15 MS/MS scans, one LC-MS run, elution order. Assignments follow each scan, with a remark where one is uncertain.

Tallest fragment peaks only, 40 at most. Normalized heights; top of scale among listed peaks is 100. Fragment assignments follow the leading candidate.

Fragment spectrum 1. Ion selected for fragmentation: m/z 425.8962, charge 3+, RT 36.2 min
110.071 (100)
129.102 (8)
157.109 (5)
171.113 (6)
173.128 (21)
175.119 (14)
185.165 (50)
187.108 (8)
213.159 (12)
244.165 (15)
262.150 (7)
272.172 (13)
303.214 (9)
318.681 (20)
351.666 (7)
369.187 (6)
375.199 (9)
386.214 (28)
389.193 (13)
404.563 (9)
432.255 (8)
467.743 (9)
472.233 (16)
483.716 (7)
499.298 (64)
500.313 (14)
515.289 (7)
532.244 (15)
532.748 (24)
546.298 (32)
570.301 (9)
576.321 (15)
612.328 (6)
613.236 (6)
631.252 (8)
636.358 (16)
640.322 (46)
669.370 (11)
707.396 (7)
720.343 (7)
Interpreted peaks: y1 at 175.119; y2 at 272.172; y3 at 386.214; y4 at 499.298; y5 at 636.358; y5^2 at 318.681; y6 at 707.396; b4 at 472.233; b6 at 640.322; b7^2 at 389.193; y1-H2O at 157.109; y3-NH3 at 369.187; b6-CH4SO at 576.321; a6 at 612.328; parent-CH4SO^3 at 404.563; imm H at 110.071
Best hit: RPM(+15.99)APAHLNPR, 99%
Modified residues: oxidation on M3; Residues the ladder does not order: R1-A4

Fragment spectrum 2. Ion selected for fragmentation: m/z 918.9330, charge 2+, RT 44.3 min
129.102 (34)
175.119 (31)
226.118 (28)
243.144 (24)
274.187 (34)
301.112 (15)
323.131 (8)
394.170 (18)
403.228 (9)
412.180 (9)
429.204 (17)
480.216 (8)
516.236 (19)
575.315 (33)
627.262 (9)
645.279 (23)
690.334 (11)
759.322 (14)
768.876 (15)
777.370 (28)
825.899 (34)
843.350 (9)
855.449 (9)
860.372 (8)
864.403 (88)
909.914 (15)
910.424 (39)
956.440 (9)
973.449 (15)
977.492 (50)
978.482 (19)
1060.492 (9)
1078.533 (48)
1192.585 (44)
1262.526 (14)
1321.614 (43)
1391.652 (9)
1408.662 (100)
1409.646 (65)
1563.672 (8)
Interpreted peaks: y1 at 175.119; y2 at 274.187; y3 at 403.228; y5 at 575.315; y6 at 690.334; y7 at 777.370; y8 at 864.403; y9 at 977.492; y10 at 1078.533; y11 at 1192.585; y12 at 1321.614; y13 at 1408.662; y14^2 at 768.876; y15^2 at 825.899; b3 at 301.112; b4 at 429.204; b5 at 516.236; b6 at 645.279; b7 at 759.322; b8 at 860.372; b9 at 973.449; b10 at 1060.492; b12 at 1262.526; b15 at 1563.672; b4-NH3 at 412.180; b6-H2O at 627.262; b8-NH3 at 843.350; b9-NH3 at 956.440; parent-H2O^2 at 909.914; parent-NH3^2 at 910.424; internal NK at 243.144
Best hit: ADNKSENTLSSDATEVR, 99%
Modified residues: none; Residues the ladder does not order: A1-D2, A13-T14

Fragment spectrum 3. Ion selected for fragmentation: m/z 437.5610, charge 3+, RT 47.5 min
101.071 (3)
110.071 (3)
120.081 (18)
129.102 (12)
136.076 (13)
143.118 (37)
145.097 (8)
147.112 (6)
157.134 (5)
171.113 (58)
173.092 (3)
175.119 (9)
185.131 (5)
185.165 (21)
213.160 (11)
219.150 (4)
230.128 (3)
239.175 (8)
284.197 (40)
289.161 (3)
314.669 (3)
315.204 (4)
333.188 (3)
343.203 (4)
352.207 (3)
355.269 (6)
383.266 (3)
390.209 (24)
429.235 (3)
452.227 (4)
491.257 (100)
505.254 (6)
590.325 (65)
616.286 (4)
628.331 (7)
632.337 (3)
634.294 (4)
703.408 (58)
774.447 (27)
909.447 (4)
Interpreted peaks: y1 at 147.112; y3 at 315.204; y8 at 909.447; b2 at 173.092; b5^2 at 230.128; y1-H2O at 129.102; a2 at 145.097; imm F at 120.081
Best hit: TATKGEFFNPAK, 90%
Modified residues: none; Residues the ladder does not order: T1-A2, T3-K4, E6-N9, P10-A11

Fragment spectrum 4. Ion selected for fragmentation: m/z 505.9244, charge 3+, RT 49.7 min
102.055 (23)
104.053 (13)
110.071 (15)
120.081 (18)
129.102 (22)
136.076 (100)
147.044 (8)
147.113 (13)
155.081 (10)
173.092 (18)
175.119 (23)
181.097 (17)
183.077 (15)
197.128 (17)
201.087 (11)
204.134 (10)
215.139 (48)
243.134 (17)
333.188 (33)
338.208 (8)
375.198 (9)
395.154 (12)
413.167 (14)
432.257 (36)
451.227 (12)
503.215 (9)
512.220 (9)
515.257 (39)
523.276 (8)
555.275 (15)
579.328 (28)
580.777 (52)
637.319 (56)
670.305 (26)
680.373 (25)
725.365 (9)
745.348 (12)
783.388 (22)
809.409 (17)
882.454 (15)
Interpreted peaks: y1 at 175.119; y3 at 375.198; y7 at 745.348; y8^2 at 451.227; y9^2 at 515.257; y10^2 at 580.777; y11^2 at 637.319; b2 at 243.134; b3-H2O at 338.208; a1 at 102.055; a2 at 215.139; imm M at 104.053
Best hit: EILMQRPASDAER, 99%
Modified residues: none; Residues the ladder does not order: E1-I2, P7-D10, A11-E12
Apparently also in the isolation window: EAETFVSAR (2+, m/z 505.25): b2 at 201.087; y3 at 333.188; y4 at 432.257; y5 at 579.328; y6 at 680.373; y7 at 809.409

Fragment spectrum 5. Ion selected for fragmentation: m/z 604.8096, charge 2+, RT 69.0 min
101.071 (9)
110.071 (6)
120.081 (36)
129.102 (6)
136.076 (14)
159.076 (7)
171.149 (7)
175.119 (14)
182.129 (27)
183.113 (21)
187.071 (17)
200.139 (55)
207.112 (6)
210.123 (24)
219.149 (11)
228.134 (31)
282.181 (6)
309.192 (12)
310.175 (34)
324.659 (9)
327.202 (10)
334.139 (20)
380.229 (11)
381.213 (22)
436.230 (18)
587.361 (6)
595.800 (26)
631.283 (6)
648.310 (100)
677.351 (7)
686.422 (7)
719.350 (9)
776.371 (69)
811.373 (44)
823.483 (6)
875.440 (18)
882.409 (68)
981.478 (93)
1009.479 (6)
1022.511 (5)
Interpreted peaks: y1 at 175.119; y3 at 436.230; y5 at 648.310; y5^2 at 324.659; y6 at 811.373; y7 at 882.409; y8 at 981.478; b2 at 228.134; b3 at 327.202; y5-NH3 at 631.283; b2-H2O at 210.123; b3-H2O at 309.192; b3-NH3 at 310.175; b4-H2O at 380.229; b4-NH3 at 381.213; a1 at 101.071; a2 at 200.139; parent-H2O^2 at 595.800; imm F at 120.081; imm Y at 136.076
Best hit: QVVAYPDNFR, 99%
Modified residues: none; Residues the ladder does not order: Q1-V2, P6-D7, N8-F9

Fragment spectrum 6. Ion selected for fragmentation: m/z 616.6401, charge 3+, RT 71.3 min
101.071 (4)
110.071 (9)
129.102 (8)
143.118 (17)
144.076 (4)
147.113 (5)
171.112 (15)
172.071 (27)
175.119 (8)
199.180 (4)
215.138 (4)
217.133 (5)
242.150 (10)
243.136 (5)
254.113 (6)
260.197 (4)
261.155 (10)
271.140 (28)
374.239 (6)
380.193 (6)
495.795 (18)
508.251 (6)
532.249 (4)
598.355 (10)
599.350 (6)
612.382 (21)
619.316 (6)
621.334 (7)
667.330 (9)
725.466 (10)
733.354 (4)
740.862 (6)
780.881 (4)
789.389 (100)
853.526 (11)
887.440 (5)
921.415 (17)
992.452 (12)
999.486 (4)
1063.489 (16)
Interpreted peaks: y1 at 175.119; y12^2 at 667.330; y13^2 at 740.862; y14^2 at 789.389; b2 at 172.071; b3 at 271.140; y14-NH3^2 at 780.881; b3-NH3 at 254.113; a2 at 144.076
Best hit: NGVPFTVSAARPEEMSR, 90%
Modified residues: none; Residues the ladder does not order: N1-G2, T6-S16
Apparently also in the isolation window: AVAAGMNPM(+15.99)DLK (2+, m/z 617.30): y1 at 147.113; b2 at 171.112; b3 at 242.150; y2 at 260.197; y6 at 733.354; y8 at 921.415; y9 at 992.452; y10 at 1063.489

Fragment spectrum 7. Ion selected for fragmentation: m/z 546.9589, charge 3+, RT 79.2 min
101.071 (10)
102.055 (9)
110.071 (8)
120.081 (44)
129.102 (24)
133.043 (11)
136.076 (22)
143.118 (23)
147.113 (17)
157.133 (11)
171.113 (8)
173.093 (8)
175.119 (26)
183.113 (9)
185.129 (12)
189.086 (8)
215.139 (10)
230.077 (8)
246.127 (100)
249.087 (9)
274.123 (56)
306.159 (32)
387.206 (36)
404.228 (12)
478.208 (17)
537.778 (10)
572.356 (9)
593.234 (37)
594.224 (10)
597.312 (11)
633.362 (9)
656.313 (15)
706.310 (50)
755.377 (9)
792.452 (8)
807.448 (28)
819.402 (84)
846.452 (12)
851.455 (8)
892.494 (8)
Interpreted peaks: y1 at 147.113; y7 at 656.313; y8 at 755.377; y1-H2O at 129.102; imm E at 102.055; imm H at 110.071; imm F at 120.081
Best hit: FPAGEVVALVGHNGSGK, 60%; alternatively anything else, 40%
Apparently also in the isolation window: C(+57.02)LLIDGDMR (2+, m/z 546.76): y1 at 175.119; b2 at 274.123; y2 at 306.159; b3 at 387.206; y4 at 478.208; y5 at 593.234; y7 at 819.402

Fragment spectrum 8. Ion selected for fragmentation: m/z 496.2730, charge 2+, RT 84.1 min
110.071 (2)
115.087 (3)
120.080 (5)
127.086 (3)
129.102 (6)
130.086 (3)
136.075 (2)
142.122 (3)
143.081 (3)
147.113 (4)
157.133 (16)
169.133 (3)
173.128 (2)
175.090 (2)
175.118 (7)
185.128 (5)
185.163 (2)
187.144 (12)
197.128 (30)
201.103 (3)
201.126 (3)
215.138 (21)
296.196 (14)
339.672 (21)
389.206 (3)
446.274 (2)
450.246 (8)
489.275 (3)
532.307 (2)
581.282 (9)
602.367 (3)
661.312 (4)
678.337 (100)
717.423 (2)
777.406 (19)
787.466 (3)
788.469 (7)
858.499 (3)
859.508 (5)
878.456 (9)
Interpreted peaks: y1 at 175.118; y3 at 450.246; y4 at 581.282; y5 at 678.337; y5^2 at 339.672; y6 at 777.406; y6^2 at 389.206; y7 at 878.456; b2 at 215.138; y5-NH3 at 661.312; b2-H2O at 197.128; b3-H2O at 296.196; a2 at 187.144; imm F at 120.080
Best hit: LTVPMFQR, 99%
Modified residues: none; Residues the ladder does not order: F6-Q7

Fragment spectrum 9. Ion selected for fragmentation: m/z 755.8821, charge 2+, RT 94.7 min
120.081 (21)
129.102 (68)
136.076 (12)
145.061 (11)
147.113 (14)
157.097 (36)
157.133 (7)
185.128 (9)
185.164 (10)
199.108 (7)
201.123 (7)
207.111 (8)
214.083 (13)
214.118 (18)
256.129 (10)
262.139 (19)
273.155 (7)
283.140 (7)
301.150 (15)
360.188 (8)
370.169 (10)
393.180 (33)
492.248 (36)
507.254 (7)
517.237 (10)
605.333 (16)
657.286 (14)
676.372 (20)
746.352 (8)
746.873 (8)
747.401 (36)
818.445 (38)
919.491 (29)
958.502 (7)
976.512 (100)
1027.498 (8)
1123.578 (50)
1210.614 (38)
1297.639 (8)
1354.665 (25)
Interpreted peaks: y1 at 147.113; y2 at 262.139; y3 at 393.180; y4 at 492.248; y5 at 605.333; y6 at 676.372; y7 at 747.401; y8 at 818.445; y9 at 919.491; y10 at 976.512; y11 at 1123.578; y12 at 1210.614; y13 at 1297.639; y14 at 1354.665; b2 at 157.097; b3 at 214.118; b4 at 301.150; y10-H2O at 958.502; b4-H2O at 283.140; b5-H2O at 370.169; b6-H2O at 517.237; b9-H2O at 746.352; a2 at 129.102; a4 at 273.155; parent-H2O^2 at 746.873; internal GS at 145.061; internal AI-CO at 157.133; internal AI at 185.128; imm F at 120.081
Best hit: GVGSSFGTAAAIVMDK, 99%
Modified residues: none; Residues the ladder does not order: G1-V2

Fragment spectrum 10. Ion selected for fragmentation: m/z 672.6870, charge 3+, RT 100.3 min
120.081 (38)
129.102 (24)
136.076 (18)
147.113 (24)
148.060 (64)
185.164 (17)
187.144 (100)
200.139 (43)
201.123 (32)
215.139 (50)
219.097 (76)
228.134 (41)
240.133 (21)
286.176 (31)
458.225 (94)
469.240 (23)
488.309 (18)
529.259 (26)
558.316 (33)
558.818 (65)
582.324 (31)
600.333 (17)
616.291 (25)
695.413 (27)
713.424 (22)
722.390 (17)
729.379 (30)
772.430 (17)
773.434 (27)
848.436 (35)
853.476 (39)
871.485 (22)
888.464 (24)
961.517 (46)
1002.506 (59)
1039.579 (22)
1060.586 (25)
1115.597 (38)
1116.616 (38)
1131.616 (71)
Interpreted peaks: y1 at 147.113; y4 at 488.309; y7 at 773.434; y8 at 888.464; y9 at 1002.506; y10 at 1115.597; b2 at 228.134; b6 at 616.291; b7 at 729.379; y1-H2O at 129.102; a2 at 200.139
Best hit: VQAESTLATLNDDAVVLEK, 99%
Modified residues: none; Residues the ladder does not order: V1-Q2, A3-T6, A8-T9, D13-V15, V16-E18
Apparently also in the isolation window: TIAVLDLATETAK (2+, m/z 673.38): b2 at 215.139; b3 at 286.176; y8 at 848.436; y9 at 961.517; y10 at 1060.586; y11 at 1131.616

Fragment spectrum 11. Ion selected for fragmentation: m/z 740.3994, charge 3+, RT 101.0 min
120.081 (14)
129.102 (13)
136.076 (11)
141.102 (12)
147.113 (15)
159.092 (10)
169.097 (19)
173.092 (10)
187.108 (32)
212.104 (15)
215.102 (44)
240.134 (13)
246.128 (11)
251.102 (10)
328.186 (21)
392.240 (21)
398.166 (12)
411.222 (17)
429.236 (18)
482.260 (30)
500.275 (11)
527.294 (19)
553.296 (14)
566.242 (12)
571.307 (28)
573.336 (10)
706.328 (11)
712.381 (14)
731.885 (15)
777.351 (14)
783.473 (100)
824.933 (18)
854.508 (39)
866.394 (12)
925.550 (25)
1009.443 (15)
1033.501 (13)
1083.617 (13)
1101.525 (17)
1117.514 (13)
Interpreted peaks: y1 at 147.113; y5 at 573.336; y7 at 783.473; y7^2 at 392.240; y8 at 854.508; y9 at 925.550; y11 at 1083.617; y17^2 at 824.933; b2 at 215.102; b3 at 328.186; b4 at 429.236; b5 at 500.275; b6 at 571.307; y1-H2O at 129.102; y15-H2O^2 at 731.885; b4-H2O at 411.222; b5-H2O at 482.260; b6-H2O at 553.296; a2 at 187.108; internal AP-CO at 141.102; internal AP at 169.097; internal TA at 173.092; internal PN at 212.104; internal AAP at 240.134; internal PNAD at 398.166
Best hit: DVLTAAPAPNADGTAAPINQLAK, 90%
Modified residues: none; Residues the ladder does not order: D1-V2, P7-D12, G13-T14, P17-I18, N19-A22

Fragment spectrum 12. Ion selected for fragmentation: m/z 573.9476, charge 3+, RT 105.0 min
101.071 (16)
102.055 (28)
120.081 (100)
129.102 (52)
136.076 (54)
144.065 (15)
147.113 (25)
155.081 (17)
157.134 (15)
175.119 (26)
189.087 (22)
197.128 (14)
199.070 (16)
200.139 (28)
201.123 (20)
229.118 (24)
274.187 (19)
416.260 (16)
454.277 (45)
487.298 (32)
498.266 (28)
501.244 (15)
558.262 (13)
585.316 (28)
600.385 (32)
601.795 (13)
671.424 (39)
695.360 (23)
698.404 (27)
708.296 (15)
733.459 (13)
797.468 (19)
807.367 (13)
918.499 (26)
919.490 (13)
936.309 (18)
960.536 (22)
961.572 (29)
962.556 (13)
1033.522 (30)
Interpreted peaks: y1 at 175.119; y3 at 416.260; y4 at 487.298; y5 at 600.385; y6 at 671.424; b9 at 936.309; b2-CH4SO at 155.081; imm Q at 101.071; imm E at 102.055
Best hit: AM(+15.99)DTDDAEALALALQR, 90%
Modified residues: oxidation on M2; Residues the ladder does not order: A1-A9, L14-Q15

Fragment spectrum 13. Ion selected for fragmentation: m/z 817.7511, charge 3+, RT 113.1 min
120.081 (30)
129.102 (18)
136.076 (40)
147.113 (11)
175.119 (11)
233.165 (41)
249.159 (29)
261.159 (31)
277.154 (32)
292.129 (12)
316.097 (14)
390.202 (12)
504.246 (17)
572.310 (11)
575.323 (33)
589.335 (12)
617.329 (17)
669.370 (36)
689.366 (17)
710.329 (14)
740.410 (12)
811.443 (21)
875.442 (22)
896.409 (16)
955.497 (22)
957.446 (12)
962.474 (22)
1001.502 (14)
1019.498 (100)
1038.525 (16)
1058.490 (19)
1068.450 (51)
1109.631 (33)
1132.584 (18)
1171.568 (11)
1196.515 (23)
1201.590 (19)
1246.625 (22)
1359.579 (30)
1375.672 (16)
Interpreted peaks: y1 at 175.119; y11 at 1109.631; b9-H2O at 1196.515; imm F at 120.081; imm Y at 136.076
Best hit: FPETEFYNWKPGELTAVPVAR, 60%; alternatively SVIDDLSAVSTAWLEHHNAKEK at M+1, 5%; alternatively anything else, 35%
Apparently also in the isolation window: FLENLGSWNPM(+15.99)LAK (2+, m/z 818.41): y1 at 147.113; b2 at 261.159; b3 at 390.202; b4 at 504.246; y5 at 575.323; b5 at 617.329; y6 at 689.366; y7 at 875.442; y8 at 962.474; y9 at 1019.498; y10 at 1132.584; y11 at 1246.625; y12 at 1375.672

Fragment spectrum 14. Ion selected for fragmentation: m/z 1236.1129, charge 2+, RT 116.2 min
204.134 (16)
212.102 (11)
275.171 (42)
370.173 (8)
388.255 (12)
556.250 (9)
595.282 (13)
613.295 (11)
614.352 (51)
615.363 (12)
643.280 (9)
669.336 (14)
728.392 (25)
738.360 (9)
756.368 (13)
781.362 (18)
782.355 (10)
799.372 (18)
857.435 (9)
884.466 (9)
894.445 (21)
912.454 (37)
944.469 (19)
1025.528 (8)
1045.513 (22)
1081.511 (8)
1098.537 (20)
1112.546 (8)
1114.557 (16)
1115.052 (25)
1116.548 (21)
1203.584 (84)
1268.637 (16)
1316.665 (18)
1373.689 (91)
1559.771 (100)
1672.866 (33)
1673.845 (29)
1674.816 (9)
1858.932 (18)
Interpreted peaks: y2 at 204.134; y3 at 275.171; y4 at 388.255; y6 at 614.352; y7 at 728.392; y8 at 857.435; y9 at 944.469; y10 at 1045.513; y11 at 1116.548; y12 at 1203.584; y13 at 1316.665; y14 at 1373.689; y15 at 1559.771; y16 at 1672.866; y17 at 1858.932; y21^2 at 1114.557; b7 at 613.295; b8 at 799.372; b9 at 912.454; b10 at 1098.537; b12 at 1268.637; b7-H2O at 595.282; b8-H2O at 781.362; b8-NH3 at 782.355; b9-H2O at 894.445; b10-NH3 at 1081.511; a9 at 884.466; internal PN at 212.102; internal PNGT at 370.173; internal PNGTW at 556.250; internal PNGTWI at 669.336; y21^2 iso1 at 1115.052
Best hit: GVSPNGTWIWGISATSENPEIAGK, 99%
Modified residues: none; Residues the ladder does not order: G1-S3, P4-T7, P19-E20, G23-K24

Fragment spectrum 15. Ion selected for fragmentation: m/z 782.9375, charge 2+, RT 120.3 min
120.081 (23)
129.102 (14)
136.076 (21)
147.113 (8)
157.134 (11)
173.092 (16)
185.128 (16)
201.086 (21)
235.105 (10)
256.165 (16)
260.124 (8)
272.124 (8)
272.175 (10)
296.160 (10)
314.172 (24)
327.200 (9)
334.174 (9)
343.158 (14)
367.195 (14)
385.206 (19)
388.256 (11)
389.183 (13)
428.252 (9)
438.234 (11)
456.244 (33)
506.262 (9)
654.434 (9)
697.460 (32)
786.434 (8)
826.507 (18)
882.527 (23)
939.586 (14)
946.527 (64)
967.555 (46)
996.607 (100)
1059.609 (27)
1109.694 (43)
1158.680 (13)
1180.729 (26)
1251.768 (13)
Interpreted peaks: y1 at 147.113; y8 at 946.527; y9 at 1059.609; y10 at 1158.680; b2 at 173.092; b3 at 260.124; b5 at 506.262; y1-H2O at 129.102; y8-CH4SO at 882.527; b4-H2O at 389.183; internal SFV at 334.174; imm F at 120.081
Best hit: TASFVLPM(+15.99)LSLLEK, 90%
Modified residues: oxidation on M8; Residues the ladder does not order: T1-A2, P7-E13

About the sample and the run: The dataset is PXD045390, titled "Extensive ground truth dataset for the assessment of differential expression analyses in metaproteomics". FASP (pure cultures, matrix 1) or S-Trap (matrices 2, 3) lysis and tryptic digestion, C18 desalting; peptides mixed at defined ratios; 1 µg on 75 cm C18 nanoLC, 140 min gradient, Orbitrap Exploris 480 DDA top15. The proteins were cleaved with trypsin. Instrument = Orbitrap Exploris 480; fragmentation = HCD.